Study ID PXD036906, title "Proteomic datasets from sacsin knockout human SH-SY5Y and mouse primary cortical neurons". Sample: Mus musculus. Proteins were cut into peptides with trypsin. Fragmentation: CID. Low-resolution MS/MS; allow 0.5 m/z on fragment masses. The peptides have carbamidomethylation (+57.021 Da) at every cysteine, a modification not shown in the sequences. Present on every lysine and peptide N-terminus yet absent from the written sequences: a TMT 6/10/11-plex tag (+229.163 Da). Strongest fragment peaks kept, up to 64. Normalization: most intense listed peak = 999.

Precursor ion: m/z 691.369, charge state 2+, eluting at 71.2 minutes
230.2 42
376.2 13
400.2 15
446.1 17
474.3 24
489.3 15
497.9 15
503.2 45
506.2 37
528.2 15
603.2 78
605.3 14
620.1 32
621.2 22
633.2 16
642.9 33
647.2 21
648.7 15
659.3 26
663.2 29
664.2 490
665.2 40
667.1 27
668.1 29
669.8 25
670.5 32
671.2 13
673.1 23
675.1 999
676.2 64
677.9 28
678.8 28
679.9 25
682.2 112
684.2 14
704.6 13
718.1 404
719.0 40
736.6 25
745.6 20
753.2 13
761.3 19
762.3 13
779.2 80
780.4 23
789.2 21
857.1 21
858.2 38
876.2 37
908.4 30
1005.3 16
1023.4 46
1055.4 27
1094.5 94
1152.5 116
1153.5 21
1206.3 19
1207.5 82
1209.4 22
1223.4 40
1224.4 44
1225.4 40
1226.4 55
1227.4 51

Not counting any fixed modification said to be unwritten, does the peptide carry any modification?
No modification to report.

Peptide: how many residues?
It contains 10 residues.

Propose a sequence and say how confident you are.
#1 PFEDASFALR: very strong

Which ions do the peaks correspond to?
474.3 [b2]; 506.2 [y4]; 603.2 [b3]; 647.2 [y6-NH3]; 664.2 [y6]; 665.2 [y6 M+1]; 682.2 [precursor-H2O(2+)]; 718.1 [b4]; 719.0 [b4 M+1]; 779.2 [y7]; 780.4 [y7 M+1]; 789.2 [b5]; 876.2 [b6]; 908.4 [y8]; 1023.4 [b7]; 1055.4 [y9]; 1094.5 [b8]; 1207.5 [b9]

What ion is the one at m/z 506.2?
m/z 506.2, ion y4, the last 4 residues (FALR), charge 1+.

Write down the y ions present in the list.
y4, y6, y7, y8 and y9.